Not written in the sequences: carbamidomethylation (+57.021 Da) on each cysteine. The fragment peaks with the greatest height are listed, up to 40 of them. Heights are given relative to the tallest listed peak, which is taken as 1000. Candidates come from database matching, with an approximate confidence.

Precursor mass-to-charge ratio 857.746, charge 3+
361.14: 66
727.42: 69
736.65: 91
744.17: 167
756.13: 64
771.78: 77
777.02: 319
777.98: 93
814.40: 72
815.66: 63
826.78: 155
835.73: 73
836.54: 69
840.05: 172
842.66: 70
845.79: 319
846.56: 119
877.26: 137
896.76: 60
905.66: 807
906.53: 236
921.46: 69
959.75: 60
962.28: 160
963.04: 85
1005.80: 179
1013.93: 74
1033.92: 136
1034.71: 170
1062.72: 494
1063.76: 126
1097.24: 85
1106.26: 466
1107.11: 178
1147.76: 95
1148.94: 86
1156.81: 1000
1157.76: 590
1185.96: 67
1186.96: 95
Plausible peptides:
* CVTSGGSIGTVGESPLCVAEHGLQR: probable
Intensity explained: 56%; Bonds covered: 10 of 24; From protein: Uncharacterized protein (Tb04.3I12.420, Q583E6); Residues: 69-93; Taxon: Trypanosoma brucei; Order not fixed by the main ion series: C1-V2, G12-R25
Assignments: 777.02 [y14++], 826.78 [y15++], 877.26 [y16++], 905.66 [y17++], 962.28 [y18++], 1005.80 [y19++], 1033.92 [y20++], 1062.72 [y21++], 1106.26 [y22++], 1156.81 [y23++], 771.78 [y23+++], 361.14 [b3], 1097.24 [y22-H2O++], 1147.76 [y23-H2O++]

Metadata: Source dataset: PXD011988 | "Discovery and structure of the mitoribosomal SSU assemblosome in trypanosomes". organism=Trypanosoma brucei brucei TREU927. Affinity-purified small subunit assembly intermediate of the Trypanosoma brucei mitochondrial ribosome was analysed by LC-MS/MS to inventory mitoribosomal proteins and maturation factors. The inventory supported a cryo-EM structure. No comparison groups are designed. Conditions of this sample: strain: TREU927; material: affinity-purified mitoribosomal small subunit assembly intermediate. Digestion protease: trypsin. Spectra were acquired on LTQ Orbitrap Elite. The fragment scans are low resolution (about ±0.5 m/z).